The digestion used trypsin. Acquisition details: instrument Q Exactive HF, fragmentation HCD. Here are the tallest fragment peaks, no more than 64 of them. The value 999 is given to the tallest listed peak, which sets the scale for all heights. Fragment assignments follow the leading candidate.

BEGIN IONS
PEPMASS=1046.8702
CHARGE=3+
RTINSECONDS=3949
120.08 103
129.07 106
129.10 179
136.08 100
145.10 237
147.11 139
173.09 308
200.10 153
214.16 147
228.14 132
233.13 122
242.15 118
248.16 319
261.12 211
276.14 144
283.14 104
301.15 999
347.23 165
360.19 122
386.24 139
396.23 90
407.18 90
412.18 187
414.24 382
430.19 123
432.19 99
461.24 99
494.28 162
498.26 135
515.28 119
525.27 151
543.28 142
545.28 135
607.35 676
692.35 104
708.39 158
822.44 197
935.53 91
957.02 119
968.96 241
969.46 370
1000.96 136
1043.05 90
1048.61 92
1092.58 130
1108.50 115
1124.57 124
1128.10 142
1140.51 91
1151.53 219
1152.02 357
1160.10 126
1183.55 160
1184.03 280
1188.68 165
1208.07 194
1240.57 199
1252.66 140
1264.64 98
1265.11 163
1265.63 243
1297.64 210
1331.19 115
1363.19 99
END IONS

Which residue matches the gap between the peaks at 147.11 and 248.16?
The gap is 101.05, which matches threonine (T), residue mass 101.05.

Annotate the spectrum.
y1 +K (147.11); y2 +T (248.16); y3 +V (347.23); y5 +PY (607.35); y6 +T (708.39); y7 +N (822.44); y8 +I (935.53); y9 +L (1048.61); y11 +GM(+15.99) (1252.66); y17++ (957.02); y19++ +GD (1043.05); y20++ +Y (1124.57); y21++ +A (1160.10); y24++ +MFQ (1363.19); b2 +TA (173.09); b3 +Q (301.15); b4 +I (414.24); b5 +M (545.28); b6 +F (692.35); y1-H2O (129.10); y20-CH4SO++ (1092.58); y21-CH4SO++ (1128.10); y24-CH4SO++ (1331.19); b3-H2O (283.14); b4-H2O (396.23); a2 (145.10); a4 (386.24); internal AQ (200.10); internal QI-CO (214.16); internal IN (228.14); internal PY-CO (233.13); internal QI (242.15); internal PY (261.12); internal FQ (276.14); internal PYV (360.19); internal MFQ (407.18); internal TPYV (461.24); imm. F (120.08); imm. Y (136.08)

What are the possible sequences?
TAQIMFQAYGDKQGPLHGM(+15.99)LINTPYVTK
Confidence in the match: confident, 99%

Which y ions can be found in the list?
y1, y2, y3, y5, y6, y7, y8, y9, y11, y17, y19, y20, y21 and y24.

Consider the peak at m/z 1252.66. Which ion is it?
The ion at m/z 1252.66 is y11, corresponding to the last 11 residues (GMLINTPYVTK), charge 1+.